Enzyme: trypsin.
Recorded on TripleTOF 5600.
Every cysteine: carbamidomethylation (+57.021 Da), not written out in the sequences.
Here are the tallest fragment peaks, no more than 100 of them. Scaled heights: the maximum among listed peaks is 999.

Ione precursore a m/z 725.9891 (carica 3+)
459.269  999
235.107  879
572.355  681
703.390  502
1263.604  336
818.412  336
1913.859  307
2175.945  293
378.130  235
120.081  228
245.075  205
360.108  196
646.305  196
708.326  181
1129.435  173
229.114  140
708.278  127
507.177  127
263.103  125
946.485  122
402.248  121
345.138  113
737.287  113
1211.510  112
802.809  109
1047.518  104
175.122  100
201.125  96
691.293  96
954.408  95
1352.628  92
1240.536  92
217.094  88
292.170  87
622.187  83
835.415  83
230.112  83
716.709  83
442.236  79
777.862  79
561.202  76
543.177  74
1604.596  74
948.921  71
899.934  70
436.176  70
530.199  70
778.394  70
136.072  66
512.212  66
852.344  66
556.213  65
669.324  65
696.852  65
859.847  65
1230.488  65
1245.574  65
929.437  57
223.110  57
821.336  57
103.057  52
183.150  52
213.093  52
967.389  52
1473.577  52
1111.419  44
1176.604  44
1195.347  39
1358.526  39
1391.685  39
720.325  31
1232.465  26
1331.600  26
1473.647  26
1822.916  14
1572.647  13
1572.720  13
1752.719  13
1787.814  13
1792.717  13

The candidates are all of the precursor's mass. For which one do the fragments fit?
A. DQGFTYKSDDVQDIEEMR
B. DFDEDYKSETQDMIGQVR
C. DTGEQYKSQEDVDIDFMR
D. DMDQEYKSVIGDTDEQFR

B - DFDEDYKSETQDMIGQVR. Number of matched b and y ions: 1 for A, 22 for B, 1 for C and 2 for D.

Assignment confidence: 99%
Assignments: y4 = 459.269, a2 = 235.107, y5 = 572.355, y6 = 703.390, y11 = 1263.604, y7 = 818.412, y16 = 1913.859, prec = 2175.945, b3 = 378.130, imm F = 120.081, b9 = 1129.435, b4 = 507.177, b2 = 263.103, y8 = 946.485, y3 = 402.248, b12++ = 737.287, b13++ = 802.809, y9 = 1047.518, y1 = 175.122, y4-NH3 = 442.236, b13 = 1604.596, y16-NH3++ = 948.921, y15++ = 899.934, b9-H2O++ = 556.213, b10 = 1230.488, y11-H2O = 1245.574, y8-NH3 = 929.437, b12 = 1473.577, b9-H2O = 1111.419, b11 = 1358.526, y12 = 1391.685, prec-NH3+++ = 720.325